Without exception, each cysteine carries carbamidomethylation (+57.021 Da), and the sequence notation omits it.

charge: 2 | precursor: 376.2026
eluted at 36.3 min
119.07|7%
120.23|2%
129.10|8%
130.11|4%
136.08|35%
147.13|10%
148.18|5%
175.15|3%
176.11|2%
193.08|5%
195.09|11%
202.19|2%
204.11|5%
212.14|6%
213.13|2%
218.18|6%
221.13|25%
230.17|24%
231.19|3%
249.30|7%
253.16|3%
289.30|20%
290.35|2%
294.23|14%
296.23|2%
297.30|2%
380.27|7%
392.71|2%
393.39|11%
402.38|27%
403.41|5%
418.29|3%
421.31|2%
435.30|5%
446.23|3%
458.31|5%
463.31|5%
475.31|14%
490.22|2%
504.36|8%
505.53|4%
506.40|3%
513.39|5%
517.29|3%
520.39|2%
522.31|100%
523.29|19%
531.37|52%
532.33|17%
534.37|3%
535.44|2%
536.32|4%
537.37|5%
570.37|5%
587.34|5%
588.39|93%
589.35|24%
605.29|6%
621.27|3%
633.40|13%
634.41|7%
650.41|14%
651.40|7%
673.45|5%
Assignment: YGEIAAK
Reliability: 0.99
Could also be: none close
Modified residues: none | Error: -0.7 ppm | Share of listed intensity explained: 44% | Bond coverage: 6 of 6 | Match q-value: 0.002 | From protein: Hemerythrin-like domain-containing protein (B9G79_01835, A0A1Z3N4Q9) | Location: 127-133 | Organism: Bdellovibrio bacteriovorus | Order not shown by the fragments: none
Peak identities: {"y1": 147.13, "y2": 218.18, "b2": 221.13, "y3": 289.30, "y4": 402.38, "y4 13C": 403.41, "a4": 435.30, "b4": 463.31, "y5-H2O": 513.39, "y5": 531.37, "y5 13C": 532.33, "b5": 534.37, "y6-H2O": 570.37, "b6-H2O": 587.34, "y6": 588.39, "y6 13C": 589.35, "b6": 605.29}

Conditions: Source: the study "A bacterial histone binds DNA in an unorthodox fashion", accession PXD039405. The sample: organism: Bdellovibrio bacteriovorus; material: cells; extract: sucrose gradient top fraction (soluble cytosolic proteins); method: LTQ Orbitrap Velos, CID, 120 min stepped gradient. enzyme=trypsin. How were the ions fragmented? By CID. Fragment tolerance: 0.5 m/z.